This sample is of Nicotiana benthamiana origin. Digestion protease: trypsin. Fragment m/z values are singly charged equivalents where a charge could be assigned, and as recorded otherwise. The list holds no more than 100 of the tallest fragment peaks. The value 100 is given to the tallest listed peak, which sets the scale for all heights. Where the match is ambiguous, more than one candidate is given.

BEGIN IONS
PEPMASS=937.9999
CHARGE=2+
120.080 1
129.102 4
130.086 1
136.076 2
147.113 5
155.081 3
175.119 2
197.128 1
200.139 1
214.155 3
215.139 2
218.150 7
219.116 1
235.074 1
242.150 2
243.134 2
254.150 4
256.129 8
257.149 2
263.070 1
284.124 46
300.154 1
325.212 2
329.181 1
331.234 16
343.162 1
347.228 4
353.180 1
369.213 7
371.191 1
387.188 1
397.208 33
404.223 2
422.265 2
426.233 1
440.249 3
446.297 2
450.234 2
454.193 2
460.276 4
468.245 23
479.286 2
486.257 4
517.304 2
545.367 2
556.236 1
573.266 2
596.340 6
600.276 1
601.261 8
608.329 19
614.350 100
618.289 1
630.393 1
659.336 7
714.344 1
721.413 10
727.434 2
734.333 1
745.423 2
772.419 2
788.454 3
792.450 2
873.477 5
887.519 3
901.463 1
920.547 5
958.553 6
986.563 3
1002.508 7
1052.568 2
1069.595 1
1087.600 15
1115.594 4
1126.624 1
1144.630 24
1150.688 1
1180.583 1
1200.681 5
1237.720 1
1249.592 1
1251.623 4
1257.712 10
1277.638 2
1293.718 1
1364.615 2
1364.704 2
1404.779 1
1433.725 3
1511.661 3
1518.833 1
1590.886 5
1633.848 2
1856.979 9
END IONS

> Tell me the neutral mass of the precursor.
Mass (neutral) 1873.985 Da, computed as (m/z − 1.00728) × 2.

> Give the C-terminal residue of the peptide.
R = arginine.

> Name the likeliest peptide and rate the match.
QLDNFIGTLQDLITGAR
Certainty: 0.99

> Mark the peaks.
175.119 y1
404.223 y4
517.304 y5
630.393 y6
745.423 y7
873.477 y8
986.563 y9
1087.600 y10
1144.630 y11
1257.712 y12
1404.779 y13
1518.833 y14
1633.848 y15
242.150 b2
618.289 b5
1069.595 y10-H2O
1126.624 y11-H2O
454.193 b4-NH3
600.276 b5-H2O
601.261 b5-NH3
714.344 b6-NH3
214.155 a2
329.181 a3
120.080 F immonium